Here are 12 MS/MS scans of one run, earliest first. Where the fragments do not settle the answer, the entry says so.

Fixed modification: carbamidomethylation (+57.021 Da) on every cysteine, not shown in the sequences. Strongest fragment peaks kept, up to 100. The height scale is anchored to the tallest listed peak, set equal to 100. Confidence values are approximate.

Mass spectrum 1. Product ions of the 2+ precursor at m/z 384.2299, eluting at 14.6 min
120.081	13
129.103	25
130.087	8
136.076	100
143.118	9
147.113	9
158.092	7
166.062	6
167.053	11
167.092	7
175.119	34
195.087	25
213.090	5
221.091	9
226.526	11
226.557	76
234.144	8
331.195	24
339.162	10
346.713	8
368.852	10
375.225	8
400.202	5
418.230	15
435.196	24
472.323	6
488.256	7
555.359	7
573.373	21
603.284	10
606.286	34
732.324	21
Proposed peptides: {"GHTLLAR": "uncertain"}
What each peak is:
* 158.09 = y1-NH3
* 167.09 = a2
* 175.12 = y1
* 195.09 = b2
* 346.71 = y6-H2O(2+)
* 375.23 = p-H2O(2+)
* 472.32 = y4
* 555.36 = y5-H2O
* 573.37 = y5

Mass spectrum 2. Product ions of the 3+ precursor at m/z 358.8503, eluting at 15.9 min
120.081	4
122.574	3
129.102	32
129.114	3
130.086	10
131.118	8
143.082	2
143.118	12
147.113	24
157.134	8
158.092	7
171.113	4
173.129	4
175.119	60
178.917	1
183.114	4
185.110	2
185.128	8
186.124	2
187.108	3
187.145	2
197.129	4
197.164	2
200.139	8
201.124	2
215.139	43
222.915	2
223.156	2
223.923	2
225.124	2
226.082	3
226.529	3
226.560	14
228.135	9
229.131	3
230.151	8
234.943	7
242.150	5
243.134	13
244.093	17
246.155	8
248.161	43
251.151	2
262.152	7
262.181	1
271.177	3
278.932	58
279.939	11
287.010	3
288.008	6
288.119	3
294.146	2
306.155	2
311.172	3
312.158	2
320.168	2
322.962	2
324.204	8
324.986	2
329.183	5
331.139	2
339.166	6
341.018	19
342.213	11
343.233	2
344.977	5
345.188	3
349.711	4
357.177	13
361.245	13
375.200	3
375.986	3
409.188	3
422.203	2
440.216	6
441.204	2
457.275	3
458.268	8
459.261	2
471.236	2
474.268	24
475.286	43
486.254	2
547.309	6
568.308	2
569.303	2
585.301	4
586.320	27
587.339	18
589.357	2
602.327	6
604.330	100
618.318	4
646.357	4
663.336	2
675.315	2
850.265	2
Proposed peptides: no confident match

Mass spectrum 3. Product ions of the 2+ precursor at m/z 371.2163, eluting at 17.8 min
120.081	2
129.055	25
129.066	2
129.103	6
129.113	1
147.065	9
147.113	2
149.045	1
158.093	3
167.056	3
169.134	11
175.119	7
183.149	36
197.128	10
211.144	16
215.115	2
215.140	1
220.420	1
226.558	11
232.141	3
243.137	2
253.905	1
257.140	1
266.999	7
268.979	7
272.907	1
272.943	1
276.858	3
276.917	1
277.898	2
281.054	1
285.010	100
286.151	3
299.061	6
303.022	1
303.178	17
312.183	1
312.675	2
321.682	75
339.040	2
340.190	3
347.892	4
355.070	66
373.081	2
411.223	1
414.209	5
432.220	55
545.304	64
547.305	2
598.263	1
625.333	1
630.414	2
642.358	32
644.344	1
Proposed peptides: {"VPLEAGR": "secure"}
Molecular formula: C32H56N10O10; Precursor error: -0.1 ppm; Intensity explained: 55%
What each peak is:
* 129.07 = internal AG
* 129.11 = imm(R)
* 158.09 = y1-NH3
* 169.13 = a2
* 175.12 = y1
* 183.15 = internal PL-CO
* 197.13 = b2
* 211.14 = internal PL
* 215.12 = y2-NH3
* 232.14 = y2
* 286.15 = y3-NH3
* 303.18 = y3
* 312.68 = y6-H2O(2+)
* 321.68 = y6(2+)
* 411.22 = internal PLEA
* 414.21 = y4-H2O
* 432.22 = y4
* 545.30 = y5
* 625.33 = y6-NH3
* 642.36 = y6

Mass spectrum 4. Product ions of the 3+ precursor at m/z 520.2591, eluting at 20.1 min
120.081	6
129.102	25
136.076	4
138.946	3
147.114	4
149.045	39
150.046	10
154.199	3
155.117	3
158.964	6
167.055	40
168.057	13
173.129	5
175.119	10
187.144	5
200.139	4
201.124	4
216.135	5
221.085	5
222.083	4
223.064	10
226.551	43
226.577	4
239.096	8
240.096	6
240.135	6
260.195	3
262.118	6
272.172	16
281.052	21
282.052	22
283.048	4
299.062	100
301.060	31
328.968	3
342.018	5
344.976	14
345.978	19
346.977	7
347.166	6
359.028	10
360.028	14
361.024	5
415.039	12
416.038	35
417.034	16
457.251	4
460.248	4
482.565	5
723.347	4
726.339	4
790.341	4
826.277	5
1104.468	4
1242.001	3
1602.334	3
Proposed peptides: {"ISKENFNEHLGDR": "favoured"}
What each peak is:
* 120.08 = imm(F)
* 173.13 = a2
* 175.12 = y1
* 201.12 = b2
* 347.17 = y3
* 460.25 = y4
* 482.57 = y12(3+)
* 723.35 = y12(2+)
* 726.34 = y6

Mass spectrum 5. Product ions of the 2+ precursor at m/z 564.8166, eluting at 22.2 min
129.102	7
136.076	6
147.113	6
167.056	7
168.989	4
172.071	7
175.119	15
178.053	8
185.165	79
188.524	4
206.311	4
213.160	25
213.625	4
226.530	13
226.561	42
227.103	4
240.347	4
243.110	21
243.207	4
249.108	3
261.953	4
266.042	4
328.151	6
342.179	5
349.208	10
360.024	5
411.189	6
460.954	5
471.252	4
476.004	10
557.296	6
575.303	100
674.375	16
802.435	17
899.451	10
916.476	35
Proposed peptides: {"LVNGAVPETTK": "probable"}
Molecular formula: C49H85N13O17; Precursor error: +0.0 ppm; Intensity explained: 70%
What each peak is:
* 129.10 = y1-H2O
* 147.11 = y1
* 172.07 = internal NG
* 185.17 = a2
* 213.16 = b2
* 227.10 = internal PE
* 243.11 = internal NGA
* 328.15 = internal PET
* 342.18 = internal VNGA
* 349.21 = y3
* 557.30 = y5-H2O
* 575.30 = y5
* 674.38 = y6
* 802.44 = y8
* 899.45 = y9-NH3
* 916.48 = y9

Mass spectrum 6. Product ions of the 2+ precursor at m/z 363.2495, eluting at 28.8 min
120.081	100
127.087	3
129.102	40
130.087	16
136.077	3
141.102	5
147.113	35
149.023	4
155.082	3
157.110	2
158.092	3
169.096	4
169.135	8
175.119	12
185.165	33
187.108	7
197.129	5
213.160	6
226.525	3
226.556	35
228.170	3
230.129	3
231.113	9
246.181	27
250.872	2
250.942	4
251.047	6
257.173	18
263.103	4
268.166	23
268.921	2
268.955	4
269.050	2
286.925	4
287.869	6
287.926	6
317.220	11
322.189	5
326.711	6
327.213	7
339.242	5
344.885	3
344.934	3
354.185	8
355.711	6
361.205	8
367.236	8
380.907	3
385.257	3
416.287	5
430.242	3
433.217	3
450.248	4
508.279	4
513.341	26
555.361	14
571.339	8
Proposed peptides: {"VLPVAVK": "probable"}
Molecular formula: C35H64N8O8; Precursor error: -0.4 ppm; Intensity explained: 42%
What each peak is:
* 129.10 = y1-H2O
* 130.09 = y1-NH3
* 147.11 = y1
* 185.17 = a2
* 213.16 = b2
* 228.17 = y2-H2O
* 246.18 = y2
* 257.17 = y5(2+)
* 268.17 = internal PVA
* 317.22 = y3
* 367.24 = internal PVAV
* 416.29 = y4
* 513.34 = y5

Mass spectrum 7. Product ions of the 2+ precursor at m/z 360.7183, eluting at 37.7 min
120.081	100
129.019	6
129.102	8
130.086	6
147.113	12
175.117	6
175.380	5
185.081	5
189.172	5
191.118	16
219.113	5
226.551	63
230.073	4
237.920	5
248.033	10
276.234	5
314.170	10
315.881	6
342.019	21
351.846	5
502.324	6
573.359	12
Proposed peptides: no confident match

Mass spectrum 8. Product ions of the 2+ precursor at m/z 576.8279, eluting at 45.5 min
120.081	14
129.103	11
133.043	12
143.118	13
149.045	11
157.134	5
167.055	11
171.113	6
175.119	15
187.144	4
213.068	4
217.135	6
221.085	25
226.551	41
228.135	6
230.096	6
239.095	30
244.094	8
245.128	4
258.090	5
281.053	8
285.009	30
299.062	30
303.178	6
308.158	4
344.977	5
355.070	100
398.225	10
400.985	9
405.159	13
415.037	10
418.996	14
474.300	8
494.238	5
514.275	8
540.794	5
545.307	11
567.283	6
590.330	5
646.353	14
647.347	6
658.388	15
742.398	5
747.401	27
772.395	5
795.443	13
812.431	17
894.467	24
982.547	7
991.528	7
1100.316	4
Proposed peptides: not identified
Seems to contain ions of: CPFTGDVSIR, 2+, precursor 576.28. Ions: y1 175.12, b2 258.09, b3 405.16, y4 474.30, y6 646.35, y7 747.40, y8 894.47

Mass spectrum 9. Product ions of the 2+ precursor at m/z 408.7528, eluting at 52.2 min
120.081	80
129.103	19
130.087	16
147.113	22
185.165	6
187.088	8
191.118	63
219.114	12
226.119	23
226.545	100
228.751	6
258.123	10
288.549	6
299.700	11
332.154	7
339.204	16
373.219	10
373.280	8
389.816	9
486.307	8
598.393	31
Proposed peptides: none found

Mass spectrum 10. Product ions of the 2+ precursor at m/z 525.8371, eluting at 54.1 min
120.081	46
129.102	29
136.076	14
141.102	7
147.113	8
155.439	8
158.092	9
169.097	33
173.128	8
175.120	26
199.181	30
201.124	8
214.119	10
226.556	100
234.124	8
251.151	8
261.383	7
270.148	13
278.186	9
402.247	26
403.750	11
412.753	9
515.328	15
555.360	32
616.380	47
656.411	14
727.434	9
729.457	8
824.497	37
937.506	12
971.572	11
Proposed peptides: {"LLPATPLVAR": "probable"}
Molecular formula: C49H87N13O12; Precursor error: -0.1 ppm; Intensity explained: 30%
What each peak is:
* 158.09 = y1-NH3
* 175.12 = y1
* 199.18 = a2
* 278.19 = y5(2+)
* 403.75 = y8-H2O(2+)
* 412.75 = y8(2+)
* 555.36 = y5
* 656.41 = y6
* 727.43 = y7
* 824.50 = y8
Further peaks fit a co-eluting peptide: VNFDKNQITLGGLR, 3+, precursor 525.63. Ions: b2 214.12, y4 402.25, y5 515.33, y6 616.38, y7 729.46

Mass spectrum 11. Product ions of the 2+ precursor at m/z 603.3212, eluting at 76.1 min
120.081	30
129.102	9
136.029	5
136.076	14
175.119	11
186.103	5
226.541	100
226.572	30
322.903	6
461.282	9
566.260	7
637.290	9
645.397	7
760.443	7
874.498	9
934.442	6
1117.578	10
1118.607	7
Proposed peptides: {"MTYLGAISPPR": "uncertain"}
What each peak is:
* 136.08 = imm(Y)
* 175.12 = y1
* 566.26 = b5
* 637.29 = b6

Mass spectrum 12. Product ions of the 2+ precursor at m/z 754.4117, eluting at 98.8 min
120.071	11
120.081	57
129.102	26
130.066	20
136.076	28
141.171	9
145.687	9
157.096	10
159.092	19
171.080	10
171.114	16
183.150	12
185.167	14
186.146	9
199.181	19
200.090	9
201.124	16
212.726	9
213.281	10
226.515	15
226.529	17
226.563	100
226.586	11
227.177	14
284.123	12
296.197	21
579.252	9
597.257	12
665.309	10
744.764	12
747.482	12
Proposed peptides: {"VGLDDFNFLAVLGK": "uncertain"}
What each peak is:
* 120.08 = imm(F)
* 129.10 = a2
* 157.10 = b2
* 747.48 = y7

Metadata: The sample derives from Fomitopsis pinicola. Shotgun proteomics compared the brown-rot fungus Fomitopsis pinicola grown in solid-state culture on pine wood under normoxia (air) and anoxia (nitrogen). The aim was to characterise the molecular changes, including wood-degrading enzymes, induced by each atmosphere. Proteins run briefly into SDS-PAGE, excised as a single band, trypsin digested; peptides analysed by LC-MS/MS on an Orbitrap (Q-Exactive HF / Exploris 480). Proteolysis was carried out with trypsin. What were the spectra measured on? Orbitrap Exploris 480.